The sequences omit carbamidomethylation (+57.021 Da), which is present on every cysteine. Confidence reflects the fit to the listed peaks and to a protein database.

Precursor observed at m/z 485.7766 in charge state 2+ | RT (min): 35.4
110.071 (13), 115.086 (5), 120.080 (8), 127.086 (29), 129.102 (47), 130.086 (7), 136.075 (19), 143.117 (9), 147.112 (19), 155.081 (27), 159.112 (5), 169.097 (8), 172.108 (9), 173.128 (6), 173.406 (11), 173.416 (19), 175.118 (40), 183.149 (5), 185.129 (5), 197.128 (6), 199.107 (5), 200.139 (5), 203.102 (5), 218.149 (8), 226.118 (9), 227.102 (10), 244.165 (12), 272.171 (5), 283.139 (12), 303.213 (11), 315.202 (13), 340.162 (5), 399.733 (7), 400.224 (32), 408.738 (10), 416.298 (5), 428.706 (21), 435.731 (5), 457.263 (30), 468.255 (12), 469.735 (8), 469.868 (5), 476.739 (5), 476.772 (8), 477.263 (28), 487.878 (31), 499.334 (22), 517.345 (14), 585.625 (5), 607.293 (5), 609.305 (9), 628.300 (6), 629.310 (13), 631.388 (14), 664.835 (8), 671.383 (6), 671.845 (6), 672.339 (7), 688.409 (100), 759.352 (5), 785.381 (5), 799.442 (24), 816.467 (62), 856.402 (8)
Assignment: GPQGNTIKR, 0.99
Modified residues: none | Molecular formula: C40H71N15O13 | Intensity explained: 54% | Source protein: KH domain-containing, RNA-binding, signal transduction-associated protein 1 (KHDRBS1, Q07666) | Taxon: Homo sapiens
Identified fragments:
110.071 13 unknown
115.086 5 unknown
120.080 8 unknown
127.086 29 a2
129.102 47 unknown
130.086 7 unknown
136.075 19 unknown
143.117 9 unknown
147.112 19 unknown
155.081 27 b2
159.112 5 unknown
169.097 8 unknown
172.108 9 unknown
173.128 6 unknown
173.406 11 unknown
173.416 19 unknown
175.118 40 y1
183.149 5 unknown
185.129 5 unknown
197.128 6 unknown
199.107 5 unknown
200.139 5 unknown
203.102 5 unknown
218.149 8 unknown
226.118 9 int. PQ
227.102 10 unknown
244.165 12 unknown
272.171 5 unknown
283.139 12 b3
303.213 11 y2
315.202 13 unknown
340.162 5 b4
399.733 7 y7-H2O++
400.224 32 y7-NH3++
408.738 10 y7++
416.298 5 y3
428.706 21 unknown
435.731 5 unknown
457.263 30 y8++
468.255 12 unknown
469.735 8 unknown
469.868 5 unknown
476.739 5 unknown
476.772 8 precursor-H2O++
477.263 28 precursor-NH3++
487.878 31 unknown
499.334 22 y4-H2O
517.345 14 y4
585.625 5 unknown
607.293 5 unknown
609.305 9 unknown
628.300 6 unknown
629.310 13 unknown
631.388 14 y5
664.835 8 unknown
671.383 6 y6-NH3
671.845 6 unknown
672.339 7 unknown
688.409 100 y6
759.352 5 unknown
785.381 5 unknown
799.442 24 y7-NH3
816.467 62 y7
856.402 8 unknown

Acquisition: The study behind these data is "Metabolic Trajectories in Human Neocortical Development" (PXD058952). Sample source (organism): Homo sapiens. The study maps metabolic rewiring during human neocortical development, following neocortex-derived neuroepithelial stem cells as they differentiate into neurons over four months with quantitative proteomics. Findings were checked in cerebro-cortical organoids and in a microdissected human neocortical specimen. Peptides were generated by digestion with trypsin. Peptides were fragmented with HCD and the spectra were recorded on Orbitrap Fusion.